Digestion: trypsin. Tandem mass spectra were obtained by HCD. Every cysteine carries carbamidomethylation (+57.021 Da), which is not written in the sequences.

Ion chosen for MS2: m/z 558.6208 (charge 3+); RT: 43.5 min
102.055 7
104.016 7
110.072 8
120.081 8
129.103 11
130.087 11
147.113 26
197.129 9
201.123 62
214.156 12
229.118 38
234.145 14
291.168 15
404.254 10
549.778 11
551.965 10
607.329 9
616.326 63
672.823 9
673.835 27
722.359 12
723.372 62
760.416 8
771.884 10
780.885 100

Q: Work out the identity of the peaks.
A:
y1+ +K 147.11
y2+ +S 234.15
y3+ +G 291.17
y4+ +L 404.25
y7+ +LNE 760.42
y10++ +WRE 616.33
y11++ +D 673.84
y12++ +V 723.37
y13++ +D 780.89
b2+ +LD 229.12
y1-H2O+ 129.10
y1-NH3+ 130.09
y13-H2O++ 771.88
a2+ 201.12
Imm-E 102.06

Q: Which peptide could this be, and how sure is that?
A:
1. LDVDWRELNELGSK - firm